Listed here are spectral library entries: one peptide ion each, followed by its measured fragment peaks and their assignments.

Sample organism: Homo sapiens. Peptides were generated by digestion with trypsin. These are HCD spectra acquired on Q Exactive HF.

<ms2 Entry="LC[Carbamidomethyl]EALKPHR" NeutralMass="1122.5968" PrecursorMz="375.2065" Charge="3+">
<productMz>120.081 124.039 129.066 129.102 130.086 131.118 133.043 136.076 141.066 141.102 145.097 147.113 152.034 157.109 157.133 158.092 169.061 169.133 173.092 173.128 175.119 178.053 183.014 183.076 183.113 186.087 192.015 192.999 197.128 199.054 199.071 201.087 201.123 205.119 206.793 213.087 217.134 233.165 235.119 241.082 242.186 246.127 252.145 257.095 260.197 262.085 269.167 271.176 274.122 277.118 281.076 287.006 288.203 290.080 298.104 304.009 312.178 319.173 337.684 339.685 343.107 345.224 349.169 357.067 358.175 358.961 359.066 361.117 361.227 391.220 392.203 403.164 409.230 416.743 418.244 425.748 435.271 442.277 446.206 474.201 488.283 492.293 496.757 497.254 505.298 505.763 537.326 541.283 546.303 547.299 564.314 575.309 579.324 638.336 650.360 650.411 675.346 721.446 729.462 850.491</productMz>
<relInt>157 25 142 686 39 260 95 53 70 22 184 67 103 21 95 92 260 40 129 23 751 66 32 31 26 242 22 34 33 49 57 58 31 74 22 29 71 43 76 26 64 42 22 54 24 144 57 62 92 41 26 36 144 213 36 25 86 69 56 34 21 62 91 88 85 34 33 387 89 29 67 38 999 72 42 86 286 22 26 68 24 61 38 43 31 269 218 24 88 22 649 23 284 87 28 144 127 229 25 33</relInt>
<annotation>"" "" "" "" "" "" "imm. C(cam)" "" "" "" "" "" "" "y1-H2O" "" "y1-NH3" "" "" "" "" "y1" "" "" "" "" "" "" "" "" "" "" "" "" "y3++" "" "" "" "" "" "" "" "a2" "" "" "" "" "y4++" "" "b2" "" "" "" "" "" "" "" "y2" "" "" "" "internal-C[Carbamidomethyl]EA-H2O" "" "" "" "" "" "" "internal-C[Carbamidomethyl]EA" "y6++" "y3-H2O" "y3-NH3" "b3" "y3" "y7-H2O++" "" "y7++" "" "" "a4" "b4" "" "" "y8-H2O++" "y8-NH3++" "" "y8++" "y4" "" "" "" "" "" "" "" "" "y5" "" "y6" "" "y7"</annotation>
</ms2>
Match probability: 0.99